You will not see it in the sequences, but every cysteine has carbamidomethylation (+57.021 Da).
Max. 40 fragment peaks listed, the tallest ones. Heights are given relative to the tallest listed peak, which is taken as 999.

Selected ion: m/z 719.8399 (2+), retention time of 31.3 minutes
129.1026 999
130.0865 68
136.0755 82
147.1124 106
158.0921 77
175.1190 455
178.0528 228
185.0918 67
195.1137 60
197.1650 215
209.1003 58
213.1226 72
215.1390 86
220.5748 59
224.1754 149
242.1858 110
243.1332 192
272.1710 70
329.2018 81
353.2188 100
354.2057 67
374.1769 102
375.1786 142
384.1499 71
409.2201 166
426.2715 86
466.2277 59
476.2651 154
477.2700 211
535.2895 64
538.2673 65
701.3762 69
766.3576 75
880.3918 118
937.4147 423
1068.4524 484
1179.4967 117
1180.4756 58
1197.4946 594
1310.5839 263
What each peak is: 175.1190 = y1, 409.2201 = y3, 538.2673 = y4, 766.3576 = y6, 880.3918 = y7, 937.4147 = y8, 1068.4524 = y9, 1197.4946 = y10, 1310.5839 = y11, 242.1858 = b2, 158.0921 = y1-17, 1179.4967 = y10-18, 1180.4756 = y10-17, 224.1754 = b2-18, 353.2188 = b3-18, 354.2057 = b3-17, 215.1390 = LE-28 internal, 243.1332 = LE internal, 374.1769 = LEM internal
What it could be: {"KLEMGNNNESFR": "high, 99%"}
Chemical formula: C59H95N19O21S
Error: -1.3 ppm
Share of listed intensity explained: 55%
Bonds covered: 9 of 11
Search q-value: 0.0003
Neutral mass: 1437.665 Da
Residues whose order the peaks leave open: S10-F11

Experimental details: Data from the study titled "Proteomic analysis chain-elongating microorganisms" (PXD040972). Sample conditions: organism: Clostridium kluyveri-dominated enrichment culture; material: cell pellet; medium: mineral medium. Digest: trypsin. Instrument = Q Exactive; fragmentation = HCD.